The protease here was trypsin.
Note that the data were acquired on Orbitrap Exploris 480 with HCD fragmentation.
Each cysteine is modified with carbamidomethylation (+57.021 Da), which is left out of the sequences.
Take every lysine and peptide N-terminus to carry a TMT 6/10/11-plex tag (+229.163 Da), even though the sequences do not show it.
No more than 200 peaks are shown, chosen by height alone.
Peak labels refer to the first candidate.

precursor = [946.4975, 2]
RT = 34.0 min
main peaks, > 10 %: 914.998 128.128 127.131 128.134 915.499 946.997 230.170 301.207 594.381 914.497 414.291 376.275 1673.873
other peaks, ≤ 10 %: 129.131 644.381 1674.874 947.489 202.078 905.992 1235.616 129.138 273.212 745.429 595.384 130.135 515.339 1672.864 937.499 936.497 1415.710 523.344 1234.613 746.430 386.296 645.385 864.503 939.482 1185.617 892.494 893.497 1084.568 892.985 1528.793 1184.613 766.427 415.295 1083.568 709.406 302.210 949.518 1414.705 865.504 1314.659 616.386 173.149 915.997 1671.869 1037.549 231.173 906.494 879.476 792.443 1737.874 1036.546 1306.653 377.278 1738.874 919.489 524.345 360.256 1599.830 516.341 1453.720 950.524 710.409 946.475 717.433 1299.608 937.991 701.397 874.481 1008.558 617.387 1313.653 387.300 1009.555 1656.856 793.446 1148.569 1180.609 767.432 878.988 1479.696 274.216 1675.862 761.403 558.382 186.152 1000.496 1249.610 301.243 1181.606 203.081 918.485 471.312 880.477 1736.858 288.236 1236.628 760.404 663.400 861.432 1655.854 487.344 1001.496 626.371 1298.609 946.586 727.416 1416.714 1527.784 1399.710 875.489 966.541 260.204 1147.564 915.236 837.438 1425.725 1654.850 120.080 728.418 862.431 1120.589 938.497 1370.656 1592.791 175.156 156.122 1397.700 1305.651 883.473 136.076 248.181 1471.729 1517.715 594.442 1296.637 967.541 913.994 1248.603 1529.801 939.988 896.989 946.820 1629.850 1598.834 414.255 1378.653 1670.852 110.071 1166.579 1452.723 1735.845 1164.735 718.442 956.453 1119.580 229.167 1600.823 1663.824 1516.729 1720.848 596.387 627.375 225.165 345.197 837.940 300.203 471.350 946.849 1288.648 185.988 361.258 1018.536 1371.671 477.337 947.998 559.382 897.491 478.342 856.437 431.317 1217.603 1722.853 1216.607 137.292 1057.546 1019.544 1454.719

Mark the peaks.
128.128 reporter ion; 127.131 reporter ion; 128.134 reporter ion; 230.170 intact tag; 301.207 b1; 594.381 y3; 914.497 precursor-CH4SO++; 414.291 b2; 376.275 y1; 129.131 reporter ion; 644.381 b4; 1235.616 b10-CH4SO isotope; 129.138 reporter ion; 273.212 a1; 745.429 b5; 595.384 y3 isotope; 130.135 reporter ion; 515.339 b3; 937.499 precursor-H2O++; 936.497 y7-CH4SO; 523.344 y2; 1234.613 b10-CH4SO; 746.430 b5 isotope; 386.296 a2; 645.385 b4 isotope; 864.503 a6; 1185.617 y9-CH4SO isotope; 892.494 b6; 893.497 b6 isotope; 1084.568 y8-CH4SO isotope; 1184.613 y9-CH4SO; 415.295 b2 isotope; 1083.568 y8-CH4SO; 709.406 y4; 302.210 b1 isotope; 949.518 b7; 1414.705 y11-CH4SO; 865.504 a6 isotope; 616.386 a4; 1037.549 b8 isotope; 231.173 intact tag isotope; 879.476 y6-CH4SO; 792.443 y5-CH4SO; 1036.546 b8; 377.278 y1 isotope; 524.345 y2 isotope; 516.341 b3 isotope; 950.524 b7 isotope; 710.409 y4 isotope; 717.433 a5; 874.481 b6-H2O; 1008.558 a8; 617.387 a4 isotope; 1313.653 y10-CH4SO; 387.300 a2 isotope; 1009.555 a8 isotope; 793.446 y5-CH4SO isotope; 274.216 a1 isotope; 1000.496 y7; 880.477 y6-CH4SO isotope; 1236.628 b10-CH4SO 2nd isotope; 487.344 a3; 1001.496 y7 isotope; 626.371 b4-H2O; 1298.609 b10; 727.416 b5-H2O; 1527.784 y12-CH4SO; 875.489 b6-H2O isotope; 1147.564 y8; 120.080 imm. F; 728.418 b5-H2O isotope; 1120.589 b9-CH4SO isotope; 1305.651 b11-CH4SO; 1248.603 y9; 1452.723 b12-CH4SO; 718.442 a5 isotope; 1119.580 b9-CH4SO; 1516.729 b12; 596.387 y3 2nd isotope; 627.375 b4-H2O isotope; 1018.536 b8-H2O; 856.437 y5; 1019.544 b8-H2O isotope

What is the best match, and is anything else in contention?
AITETFGSM(+15.99)DAFK
Estimated probability: 0.99

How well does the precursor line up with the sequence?
That is an error of +0.1 ppm, since the calculated m/z is 946.4974.

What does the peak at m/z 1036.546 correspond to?
The peak at m/z 1036.546 comes from b8, that is, the first 8 residues (AITETFGS), charge 1+.

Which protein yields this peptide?
Superoxide dismutase (EU348_12600, A0A411DNS1, Chryseobacterium indologenes), residues 118 to 130.